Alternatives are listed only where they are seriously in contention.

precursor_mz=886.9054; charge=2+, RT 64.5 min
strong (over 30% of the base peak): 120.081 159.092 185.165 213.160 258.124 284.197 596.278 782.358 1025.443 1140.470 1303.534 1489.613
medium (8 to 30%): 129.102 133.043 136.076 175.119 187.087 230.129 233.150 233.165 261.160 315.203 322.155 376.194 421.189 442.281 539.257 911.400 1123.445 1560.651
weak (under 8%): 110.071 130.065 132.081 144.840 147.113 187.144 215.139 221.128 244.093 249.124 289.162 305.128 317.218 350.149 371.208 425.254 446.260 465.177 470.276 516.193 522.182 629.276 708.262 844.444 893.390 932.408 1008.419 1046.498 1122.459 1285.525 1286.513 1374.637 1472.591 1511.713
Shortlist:
#1 VLAWYDNEWGYSNR (99%)
PTMs: none; Theoretical neutral mass: 1771.7954 Da; Error: +0.5 ppm; Intensity explained: 80%; Cleavages seen: 12 of 13; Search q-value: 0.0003; Order taken from the database: V1-L2
Identified fragments:
136.076: Imm-Y
159.092: Imm-W
175.119: y1
185.165: a2
213.160: b2
230.129: int(AW-CO)
244.093: int(NE)
258.124: int(AW)
284.197: b3
289.162: y2
322.155: int(WY-CO)
350.149: int(WY)
371.208: int(LAW)
376.194: y3
421.189: int(AWY)
442.281: a4
465.177: int(WYD)
470.276: b4
522.182: int(YDNE)
539.257: y4
596.278: y5
782.358: y6
893.390: y7-H2O
911.400: y7
1008.419: y8-NH3
1025.443: y8
1122.459: y9-H2O
1123.445: y9-NH3
1140.470: y9
1285.525: y10-H2O
1286.513: y10-NH3
1303.534: y10
1472.591: y11-NH3
1489.613: y11
1560.651: y12

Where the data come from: The sample was digested using trypsin. Acquired on Orbitrap Exploris 480 with HCD.